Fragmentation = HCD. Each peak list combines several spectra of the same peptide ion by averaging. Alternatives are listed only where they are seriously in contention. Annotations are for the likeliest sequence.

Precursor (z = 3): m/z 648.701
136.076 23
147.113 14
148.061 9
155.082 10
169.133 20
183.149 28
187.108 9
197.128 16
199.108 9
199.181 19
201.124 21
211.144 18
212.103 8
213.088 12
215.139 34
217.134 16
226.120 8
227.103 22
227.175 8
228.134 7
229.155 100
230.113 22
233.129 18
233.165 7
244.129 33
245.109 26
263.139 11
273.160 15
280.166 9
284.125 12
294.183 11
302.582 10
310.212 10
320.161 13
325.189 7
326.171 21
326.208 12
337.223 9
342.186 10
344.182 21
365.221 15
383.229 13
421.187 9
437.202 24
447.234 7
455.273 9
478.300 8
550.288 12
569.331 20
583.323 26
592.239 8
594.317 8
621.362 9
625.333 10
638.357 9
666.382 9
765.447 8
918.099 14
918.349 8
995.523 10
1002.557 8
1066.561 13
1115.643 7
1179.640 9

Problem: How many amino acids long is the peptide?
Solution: 17 residues long.

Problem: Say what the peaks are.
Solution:
  147.113 y1
  199.181 a2
  227.175 b2
  294.183 y2
  365.221 y3
  478.300 y4
  569.331 b5
  625.333 y5
  666.382 b6
  765.447 b7
  995.523 y8
  1002.557 y9-CH4SO
  1066.561 y9
  1115.643 y10-CH4SO
  1179.640 y10

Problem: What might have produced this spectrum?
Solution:
1. LLDLNPVIAEQLM(ox)LAFK, probability 99%

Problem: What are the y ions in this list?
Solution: y1, y2, y3, y4, y5, y8, y9 and y10.

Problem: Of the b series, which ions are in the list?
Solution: b2, b5, b6 and b7.